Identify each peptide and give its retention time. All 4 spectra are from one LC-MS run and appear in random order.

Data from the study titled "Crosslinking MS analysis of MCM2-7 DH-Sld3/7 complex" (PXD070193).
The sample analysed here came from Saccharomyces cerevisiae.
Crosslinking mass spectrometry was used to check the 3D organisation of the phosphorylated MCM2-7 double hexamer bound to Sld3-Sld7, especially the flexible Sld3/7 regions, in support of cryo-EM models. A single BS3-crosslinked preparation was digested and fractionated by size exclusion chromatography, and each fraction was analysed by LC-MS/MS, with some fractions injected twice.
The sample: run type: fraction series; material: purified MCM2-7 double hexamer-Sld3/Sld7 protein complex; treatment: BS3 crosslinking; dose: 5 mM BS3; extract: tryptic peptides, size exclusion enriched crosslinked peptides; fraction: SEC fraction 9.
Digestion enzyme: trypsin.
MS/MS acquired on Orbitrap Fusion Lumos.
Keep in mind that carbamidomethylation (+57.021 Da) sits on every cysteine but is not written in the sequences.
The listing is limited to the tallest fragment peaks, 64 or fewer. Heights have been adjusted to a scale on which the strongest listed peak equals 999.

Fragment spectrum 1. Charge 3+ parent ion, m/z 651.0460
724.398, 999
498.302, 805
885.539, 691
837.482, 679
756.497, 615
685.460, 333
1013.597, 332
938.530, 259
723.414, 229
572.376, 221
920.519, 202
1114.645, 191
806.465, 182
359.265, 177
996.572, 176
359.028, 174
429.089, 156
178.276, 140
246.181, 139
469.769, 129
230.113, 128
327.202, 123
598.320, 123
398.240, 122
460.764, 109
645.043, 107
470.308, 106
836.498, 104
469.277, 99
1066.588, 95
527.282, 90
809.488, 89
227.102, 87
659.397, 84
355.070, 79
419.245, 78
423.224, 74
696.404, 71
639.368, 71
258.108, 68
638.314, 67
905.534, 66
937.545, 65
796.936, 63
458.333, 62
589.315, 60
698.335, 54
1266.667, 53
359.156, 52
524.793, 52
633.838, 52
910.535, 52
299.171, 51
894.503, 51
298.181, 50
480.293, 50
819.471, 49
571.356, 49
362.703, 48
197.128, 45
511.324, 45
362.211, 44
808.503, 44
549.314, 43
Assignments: {"y2 +VK": 246.181, "y3 +I": 359.265, "y4 +V": 458.333, "y5 +N": 572.376, "y6 +I": 685.460, "y7 +A": 756.497, "y8 +E": 885.539, "y9 +Q": 1013.597, "y10 +T": 1114.645, "b4": 498.302, "b5^2 +P": 298.181, "b6 +Q(deam)": 724.398, "b6^2": 362.703, "b7 +L": 837.482, "b7^2": 419.245, "b8 +T": 938.530, "b8^2": 469.769, "b9 +Q": 1066.588, "b10^2 +E": 598.320, "b11 +A": 1266.667, "b11^2": 633.838, "b14^2 +INV": 796.936, "y9-NH3": 996.572, "y10-NH3^2": 549.314, "b4-H2O": 480.293, "b7-H2O": 819.471, "b8-H2O": 920.519, "b8-H2O^2": 460.764, "b9-H2O^2": 524.793, "b10-H2O^2": 589.315, "b16-NH3^2": 894.503, "a4": 470.308, "a6": 696.404, "a7": 809.488, "a8": 910.535, "precursor-H2O^3": 645.043, "internal PQ(deam)": 227.102, "internal TQ": 230.113, "internal QE": 258.108, "internal AIN": 299.171, "internal INV": 327.202, "internal TQE": 359.156, "internal AINV": 398.240, "internal PQ(deam)LTQE": 698.335}
Call: ERVIPQ(deam)LTQEAINVIVK [98%]
Eluted at 83.1 min

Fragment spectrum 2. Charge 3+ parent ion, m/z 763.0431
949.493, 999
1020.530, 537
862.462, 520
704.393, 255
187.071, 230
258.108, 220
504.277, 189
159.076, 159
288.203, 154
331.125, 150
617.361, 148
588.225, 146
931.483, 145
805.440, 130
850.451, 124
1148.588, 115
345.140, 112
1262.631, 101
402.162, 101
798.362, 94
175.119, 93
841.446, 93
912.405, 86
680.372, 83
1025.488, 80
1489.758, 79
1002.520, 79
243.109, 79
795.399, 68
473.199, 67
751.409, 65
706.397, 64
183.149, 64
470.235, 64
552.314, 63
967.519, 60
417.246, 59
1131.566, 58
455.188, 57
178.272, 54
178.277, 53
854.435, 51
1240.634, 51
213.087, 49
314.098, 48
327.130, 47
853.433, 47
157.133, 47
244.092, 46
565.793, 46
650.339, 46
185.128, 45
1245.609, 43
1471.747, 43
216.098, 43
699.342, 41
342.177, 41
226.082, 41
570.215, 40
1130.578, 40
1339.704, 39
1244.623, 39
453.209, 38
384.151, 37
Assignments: {"y1 +R": 175.119, "y2 +I": 288.203, "y3 +E": 417.246, "y4 +S": 504.277, "y5 +L": 617.361, "y6 +S": 704.393, "y7 +T": 805.440, "y8 +G": 862.462, "y9 +S": 949.493, "y10 +A": 1020.530, "y11 +Q": 1148.588, "y12 +N": 1262.631, "y15 +GGL": 1489.758, "y17^2 +PI": 850.451, "b2 +DA": 187.071, "b3 +A": 258.108, "b4 +S": 345.140, "b5 +Q": 473.199, "b6 +D": 588.225, "b8 +PI": 798.362, "b10 +GG": 912.405, "b11 +L": 1025.488, "y9-H2O": 931.483, "y10-H2O": 1002.520, "y11-H2O": 1130.578, "y11-NH3": 1131.566, "y11-H2O^2": 565.793, "y12-H2O": 1244.623, "y12-NH3": 1245.609, "y15-H2O": 1471.747, "y17-H2O^2": 841.446, "b4-H2O": 327.130, "b5-H2O": 455.188, "b6-H2O": 570.215, "a2": 159.076, "internal DP": 213.087, "internal SQ": 216.098, "internal NQ": 243.109, "internal QD": 244.092, "internal SQD": 331.125, "internal GGLN": 342.177, "internal ASQD": 402.162, "internal PIGGLN": 552.314}
Call: DAASQDPIGGLNQASGTSLSEIR [99%]
Eluted at 69.4 min

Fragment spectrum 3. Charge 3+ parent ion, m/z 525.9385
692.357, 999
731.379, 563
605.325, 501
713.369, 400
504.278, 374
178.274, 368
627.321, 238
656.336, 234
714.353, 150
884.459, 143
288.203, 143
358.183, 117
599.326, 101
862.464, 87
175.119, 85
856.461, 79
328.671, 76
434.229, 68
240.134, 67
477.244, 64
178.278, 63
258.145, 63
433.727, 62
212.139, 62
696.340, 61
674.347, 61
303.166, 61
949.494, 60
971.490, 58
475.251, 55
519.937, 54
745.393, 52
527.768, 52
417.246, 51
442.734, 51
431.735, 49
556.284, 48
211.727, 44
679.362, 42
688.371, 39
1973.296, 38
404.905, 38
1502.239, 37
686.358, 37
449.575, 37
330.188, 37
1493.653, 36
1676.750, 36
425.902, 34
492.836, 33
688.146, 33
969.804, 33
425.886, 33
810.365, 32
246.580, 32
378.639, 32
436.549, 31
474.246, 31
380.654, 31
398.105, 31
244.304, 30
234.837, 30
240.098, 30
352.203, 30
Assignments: {"y1 +R": 175.119, "y2 +L": 288.203, "y3 +E": 417.246, "y4 +S": 504.278, "y5 +T": 605.325, "y5^2": 303.166, "y6 +S": 692.357, "y7 +K(ac)": 862.464, "y7^2": 431.735, "y8 +S": 949.494, "y8^2": 475.251, "b3 +SNR": 358.183, "b5 +PT": 556.284, "b6 +A": 627.321, "b7 +S": 714.353, "b8 +K(ac)": 884.459, "b8^2": 442.734, "b9 +S": 971.490, "y6-H2O": 674.347, "y12-NH3^2": 679.362, "b7-H2O": 696.340, "b8-H2O^2": 433.727, "b9-H2O^2": 477.244, "b10-H2O^2": 527.768, "a3": 330.188, "a6": 599.326, "a7": 686.358, "a8": 856.461, "precursor-H2O^3": 519.937, "internal SK(ac)-H2O": 240.134, "internal SK(ac)": 258.145, "b8-H2O^2+i": 434.229}
Call: SNRPTASK(ac)STSELR [99%]
Eluted at 13.5 min

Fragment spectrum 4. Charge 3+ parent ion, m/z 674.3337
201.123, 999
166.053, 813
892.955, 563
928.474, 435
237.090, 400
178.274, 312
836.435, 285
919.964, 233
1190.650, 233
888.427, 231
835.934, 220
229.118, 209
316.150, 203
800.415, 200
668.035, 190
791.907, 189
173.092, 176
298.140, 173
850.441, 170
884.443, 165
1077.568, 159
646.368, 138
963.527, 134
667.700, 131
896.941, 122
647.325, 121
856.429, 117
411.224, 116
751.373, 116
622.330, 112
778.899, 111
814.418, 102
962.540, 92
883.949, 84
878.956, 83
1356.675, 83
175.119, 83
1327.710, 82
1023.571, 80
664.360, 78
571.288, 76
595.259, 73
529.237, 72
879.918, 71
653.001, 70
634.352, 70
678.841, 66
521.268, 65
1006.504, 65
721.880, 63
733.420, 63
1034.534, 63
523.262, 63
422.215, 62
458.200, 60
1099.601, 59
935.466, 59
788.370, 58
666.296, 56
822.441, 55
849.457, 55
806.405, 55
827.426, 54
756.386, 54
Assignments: {"y1 +M(ox)": 166.053, "y2 +A": 237.090, "y17^2": 896.941, "b2 +DI": 229.118, "b3 +S": 316.150, "b7": 751.373, "b8 +V": 850.441, "b9 +I": 963.527, "b10 +N": 1077.568, "b11 +I": 1190.650, "b12 +H": 1327.710, "b12^2": 664.360, "b15^2 +TGN": 800.415, "b16^2 +A": 835.934, "b17^2 +N": 892.955, "b18^2 +A": 928.474, "y2-CH4SO": 173.092, "y6-CH4SO": 529.237, "y15-NH3^2": 788.370, "y17-NH3^2": 888.427, "b3-H2O": 298.140, "b4-H2O": 411.224, "b15-NH3^2": 791.907, "b16-NH3^2": 827.426, "b17-H2O^2": 883.949, "b17-NH3^2": 884.443, "b18-NH3^2": 919.964, "a2": 201.123, "a8": 822.441, "precursor-CH4SO^3": 653.001, "internal ANHV": 422.215, "b16^2+i": 836.435}
Call: DISIANHVINIHTGNANAM(ox) [99%]
Eluted at 53.5 min